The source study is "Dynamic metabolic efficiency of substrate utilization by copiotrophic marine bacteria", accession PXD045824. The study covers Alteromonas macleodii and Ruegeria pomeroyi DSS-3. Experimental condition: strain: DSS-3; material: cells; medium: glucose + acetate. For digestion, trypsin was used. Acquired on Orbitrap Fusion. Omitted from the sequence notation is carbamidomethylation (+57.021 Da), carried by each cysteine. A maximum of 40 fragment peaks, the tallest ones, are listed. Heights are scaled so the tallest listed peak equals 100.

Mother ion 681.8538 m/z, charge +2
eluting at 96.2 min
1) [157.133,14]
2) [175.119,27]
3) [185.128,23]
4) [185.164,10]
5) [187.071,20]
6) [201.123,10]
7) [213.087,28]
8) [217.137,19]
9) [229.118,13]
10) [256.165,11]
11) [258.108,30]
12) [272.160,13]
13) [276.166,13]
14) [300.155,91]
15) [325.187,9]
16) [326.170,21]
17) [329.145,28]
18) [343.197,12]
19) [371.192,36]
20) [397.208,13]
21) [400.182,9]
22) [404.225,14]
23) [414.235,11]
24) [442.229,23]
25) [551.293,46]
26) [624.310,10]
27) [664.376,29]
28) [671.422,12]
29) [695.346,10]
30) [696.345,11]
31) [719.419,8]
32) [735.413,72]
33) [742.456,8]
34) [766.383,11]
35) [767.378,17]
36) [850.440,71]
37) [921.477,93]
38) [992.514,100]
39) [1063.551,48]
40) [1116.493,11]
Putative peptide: ADLAAADAIFQTR
Match probability: 99%
PTMs: none
Molecular formula: C59H95N17O20
Intensity explained: 80%
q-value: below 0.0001
Species: Ruegeria pomeroyi
Precursor neutral mass: 1361.693 Da
Order not shown by the fragments: A1-D2
Fragment assignments: 175.119 -> y_1; 276.166 -> y_2; 404.225 -> y_3; 551.293 -> y_4; 664.376 -> y_5; 735.413 -> y_6; 850.440 -> y_7; 921.477 -> y_8; 992.514 -> y_9; 1063.551 -> y_10; 187.071 -> b_2; 300.155 -> b_3; 371.192 -> b_4; 442.229 -> b_5; 272.160 -> a_3; 343.197 -> a_4; 414.235 -> a_5; 157.133 -> int LA-CO; 185.128 -> int LA; 201.123 -> int DL-CO; 229.118 -> int DL; 256.165 -> int LAA; 258.108 -> int AAD; 329.145 -> int AAAD